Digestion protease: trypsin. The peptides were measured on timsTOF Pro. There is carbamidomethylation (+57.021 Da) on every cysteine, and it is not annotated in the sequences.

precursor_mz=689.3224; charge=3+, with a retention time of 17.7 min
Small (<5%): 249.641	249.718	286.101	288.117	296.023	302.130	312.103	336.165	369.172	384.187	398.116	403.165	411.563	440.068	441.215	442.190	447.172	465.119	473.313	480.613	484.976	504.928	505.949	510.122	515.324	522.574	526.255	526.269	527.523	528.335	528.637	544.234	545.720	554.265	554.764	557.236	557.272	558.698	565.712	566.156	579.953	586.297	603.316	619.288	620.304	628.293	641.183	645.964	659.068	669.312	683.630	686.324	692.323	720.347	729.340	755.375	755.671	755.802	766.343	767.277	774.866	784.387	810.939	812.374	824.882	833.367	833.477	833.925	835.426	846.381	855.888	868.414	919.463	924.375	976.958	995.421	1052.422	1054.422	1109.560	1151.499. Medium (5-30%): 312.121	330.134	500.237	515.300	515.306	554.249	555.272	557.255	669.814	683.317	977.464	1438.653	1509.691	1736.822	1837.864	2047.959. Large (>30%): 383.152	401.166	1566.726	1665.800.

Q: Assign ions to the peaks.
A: 249.641 y4-NH3^2; 288.117 internal DTA; 302.130 a3; 312.121 b3-H2O; 330.134 b3; 383.152 b4-H2O; 401.166 b4; 441.215 y8^2; 500.237 b5; 515.306 y4; 554.265 y10^2; 557.255 b6; 628.293 b7; 669.312 y12^2; 669.814 y12^2 iso1; 683.317 precursor-H2O^3; 729.340 b8; 774.866 y15-H2O^2; 812.374 b9-H2O; 824.882 y16-NH3^2; 976.958 y19^2; 1438.653 y13; 1509.691 y14; 1566.726 y15; 1665.800 y16; 1736.822 y17; 1837.864 y18

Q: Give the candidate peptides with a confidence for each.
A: (ac)-ADTAVGATTEPEHGGDPSRR (confidence 99%)

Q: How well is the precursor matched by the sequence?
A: m/z calculated: 689.3226. Resulting error: -0.3 ppm.